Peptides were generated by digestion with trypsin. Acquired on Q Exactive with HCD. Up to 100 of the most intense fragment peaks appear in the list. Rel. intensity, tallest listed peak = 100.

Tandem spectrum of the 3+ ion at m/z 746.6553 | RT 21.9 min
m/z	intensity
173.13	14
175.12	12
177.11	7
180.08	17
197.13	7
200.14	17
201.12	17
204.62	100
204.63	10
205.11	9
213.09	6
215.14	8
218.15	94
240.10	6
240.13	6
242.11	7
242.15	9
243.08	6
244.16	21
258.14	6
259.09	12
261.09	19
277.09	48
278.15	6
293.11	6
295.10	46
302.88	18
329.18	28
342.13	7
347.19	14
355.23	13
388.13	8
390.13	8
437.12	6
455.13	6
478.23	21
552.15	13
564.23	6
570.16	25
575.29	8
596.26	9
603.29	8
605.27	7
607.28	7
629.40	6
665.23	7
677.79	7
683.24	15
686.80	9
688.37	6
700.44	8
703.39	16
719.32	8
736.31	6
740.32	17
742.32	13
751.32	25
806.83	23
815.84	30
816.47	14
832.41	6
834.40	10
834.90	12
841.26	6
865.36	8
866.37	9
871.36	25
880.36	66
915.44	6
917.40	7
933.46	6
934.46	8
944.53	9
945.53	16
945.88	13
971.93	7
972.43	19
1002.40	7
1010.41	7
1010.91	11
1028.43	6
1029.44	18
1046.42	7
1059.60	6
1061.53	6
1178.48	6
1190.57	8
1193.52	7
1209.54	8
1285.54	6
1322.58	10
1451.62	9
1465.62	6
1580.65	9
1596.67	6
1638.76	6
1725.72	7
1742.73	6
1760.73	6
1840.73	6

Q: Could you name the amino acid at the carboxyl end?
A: Lysine, K.

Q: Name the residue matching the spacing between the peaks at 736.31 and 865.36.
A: The match is glutamate (E): gap 129.05, residue mass 129.04.

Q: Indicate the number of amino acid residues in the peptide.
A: Length: 17 residues.

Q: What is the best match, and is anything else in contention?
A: [Carbamyl]-HDC[Carbamidomethyl]DLLREQYEEEMEAK (prob. 85%); alternatively something else (prob. 15%)

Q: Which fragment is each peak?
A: 218.15 y2, 347.19 y3, 478.23 y4, 607.28 y5, 736.31 y6, 865.36 y7, 1028.43 y8, 1285.54 y10, 834.40 y13^2, 971.93 y15^2, 1029.44 y16^2, 1760.73 b13, 1010.91 b15^2, 1046.42 b16^2, 200.14 y2-H2O, 201.12 y2-NH3, 329.18 y3-H2O, 1010.41 y8-H2O, 1193.52 b9-NH3, 1742.73 b13-H2O, 1002.40 b15-NH3^2, 388.13 int. EEE, 390.13 int. EEM, 834.90 y13^2 iso1